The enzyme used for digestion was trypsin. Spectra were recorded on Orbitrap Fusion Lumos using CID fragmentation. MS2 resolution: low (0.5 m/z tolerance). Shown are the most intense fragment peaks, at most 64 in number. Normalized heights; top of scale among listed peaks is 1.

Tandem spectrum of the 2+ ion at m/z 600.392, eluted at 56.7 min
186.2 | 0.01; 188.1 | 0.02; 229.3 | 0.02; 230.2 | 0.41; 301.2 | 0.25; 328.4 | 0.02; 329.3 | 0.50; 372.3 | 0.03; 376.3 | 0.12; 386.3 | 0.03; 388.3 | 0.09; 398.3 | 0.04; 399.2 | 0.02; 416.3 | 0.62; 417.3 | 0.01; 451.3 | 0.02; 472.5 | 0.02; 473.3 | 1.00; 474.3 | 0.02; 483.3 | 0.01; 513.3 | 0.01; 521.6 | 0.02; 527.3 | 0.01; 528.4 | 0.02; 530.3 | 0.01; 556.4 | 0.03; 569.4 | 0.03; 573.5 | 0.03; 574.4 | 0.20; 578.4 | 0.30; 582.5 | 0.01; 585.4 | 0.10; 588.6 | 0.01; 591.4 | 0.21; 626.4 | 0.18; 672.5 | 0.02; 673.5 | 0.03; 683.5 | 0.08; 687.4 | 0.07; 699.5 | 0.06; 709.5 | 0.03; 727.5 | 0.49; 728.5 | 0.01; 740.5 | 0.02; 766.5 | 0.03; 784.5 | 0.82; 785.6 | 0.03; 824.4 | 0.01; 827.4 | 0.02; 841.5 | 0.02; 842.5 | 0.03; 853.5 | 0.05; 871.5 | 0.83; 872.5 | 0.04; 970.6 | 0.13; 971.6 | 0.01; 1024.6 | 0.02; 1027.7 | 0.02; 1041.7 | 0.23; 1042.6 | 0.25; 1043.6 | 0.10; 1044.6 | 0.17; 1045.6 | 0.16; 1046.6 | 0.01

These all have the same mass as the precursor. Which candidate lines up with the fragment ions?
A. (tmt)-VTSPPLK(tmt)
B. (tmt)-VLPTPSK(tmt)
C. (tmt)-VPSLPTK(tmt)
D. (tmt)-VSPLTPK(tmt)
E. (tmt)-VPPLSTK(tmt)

D

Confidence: firm
Explained peaks: 301.2 a1 | 329.3 b1 | 376.3 y1 | 388.3 a2 | 398.3 b2-H2O | 416.3 b2 | 417.3 b2 isotope | 473.3 y2 | 474.3 y2 isotope | 556.4 y3-H2O | 574.4 y3 | 591.4 p-H2O²⁺ | 626.4 b4 | 687.4 y4 | 699.5 a5 | 709.5 b5-H2O | 727.5 b5 | 728.5 b5 isotope | 766.5 y5-H2O | 784.5 y5 | 785.6 y5 isotope | 853.5 y6-H2O | 871.5 y6 | 872.5 y6 isotope